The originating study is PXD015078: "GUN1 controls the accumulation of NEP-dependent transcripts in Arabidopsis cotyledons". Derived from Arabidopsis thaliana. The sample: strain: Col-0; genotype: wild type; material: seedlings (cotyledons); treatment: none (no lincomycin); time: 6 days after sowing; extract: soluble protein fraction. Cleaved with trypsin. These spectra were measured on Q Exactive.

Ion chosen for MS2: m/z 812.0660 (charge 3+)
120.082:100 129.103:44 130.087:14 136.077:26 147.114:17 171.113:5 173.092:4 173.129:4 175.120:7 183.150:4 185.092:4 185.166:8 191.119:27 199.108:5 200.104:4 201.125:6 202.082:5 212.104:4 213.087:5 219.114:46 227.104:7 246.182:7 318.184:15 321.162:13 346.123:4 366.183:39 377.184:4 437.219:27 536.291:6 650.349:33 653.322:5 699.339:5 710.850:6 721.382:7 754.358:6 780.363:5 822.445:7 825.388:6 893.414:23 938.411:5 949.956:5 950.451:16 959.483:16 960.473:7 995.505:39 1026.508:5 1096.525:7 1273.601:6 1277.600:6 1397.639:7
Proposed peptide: AFFAVIYSDFAQDHTAPSGYVK (prob. 0.99)
Elemental formula: C115H160N26O33; Calculated mass: 2433.1641 Da; Precursor error: +4.9 ppm; Share of listed intensity explained: 72%; Backbone bonds with an ion: 13 of 21; Measured neutral mass: 2433.176 Da; Order not shown by the fragments: A1-F2, Y7-D9, A11-D13, P17-Y20
Fragment assignments: 147.114 = y1+, 246.182 = y2+, 650.349 = y6+, 721.382 = y7+, 822.445 = y8+, 959.483 = y9+, 1273.601 = y12+, 710.850 = y13++, 893.414 = y16++, 949.956 = y17++, 219.114 = b2+, 366.183 = b3+, 437.219 = b4+, 536.291 = b5+, 129.103 = y1-H2O+, 130.087 = y1-NH3+, 1026.508 = y19-NH3++, 191.119 = a2+, 171.113 = internal AV, 173.092 = internal TA, 185.092 = internal PS, 200.104 = internal AQ, 318.184 = internal FAV, 120.082 = imm. F, 136.077 = imm. Y